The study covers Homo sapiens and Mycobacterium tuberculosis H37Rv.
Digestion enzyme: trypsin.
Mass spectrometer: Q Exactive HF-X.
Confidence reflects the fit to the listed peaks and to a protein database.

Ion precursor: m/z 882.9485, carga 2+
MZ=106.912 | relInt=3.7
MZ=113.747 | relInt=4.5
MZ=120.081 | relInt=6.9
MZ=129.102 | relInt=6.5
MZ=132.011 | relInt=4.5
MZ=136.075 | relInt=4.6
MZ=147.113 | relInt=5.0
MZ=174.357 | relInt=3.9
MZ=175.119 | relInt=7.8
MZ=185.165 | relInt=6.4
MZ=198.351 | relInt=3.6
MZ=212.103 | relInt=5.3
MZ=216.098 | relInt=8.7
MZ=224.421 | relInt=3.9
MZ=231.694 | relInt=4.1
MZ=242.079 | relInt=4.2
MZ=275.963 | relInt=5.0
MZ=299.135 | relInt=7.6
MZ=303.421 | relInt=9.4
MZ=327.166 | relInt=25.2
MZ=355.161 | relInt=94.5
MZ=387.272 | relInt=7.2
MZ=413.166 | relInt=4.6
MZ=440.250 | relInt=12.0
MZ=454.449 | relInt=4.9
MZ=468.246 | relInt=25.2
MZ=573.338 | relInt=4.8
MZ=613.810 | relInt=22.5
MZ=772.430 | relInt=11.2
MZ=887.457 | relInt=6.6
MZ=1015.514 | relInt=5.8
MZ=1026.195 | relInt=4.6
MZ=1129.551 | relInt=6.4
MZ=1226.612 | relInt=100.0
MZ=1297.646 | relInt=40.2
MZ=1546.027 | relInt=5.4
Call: SN(-nh3)GLIAPNQDAQADVLR - 70%
Measured neutral mass: 1763.882 Da
Fragment matches: {"175.12": "y1", "212.10": "internal PN", "242.08": "b3", "327.17": "a4", "355.16": "b4", "387.27": "y3", "440.25": "a5", "468.25": "b5", "573.34": "y5", "613.81": "y11 2+", "772.43": "y7", "887.46": "y8", "1015.51": "y9", "1129.55": "y10", "1226.61": "y11", "1297.65": "y12"}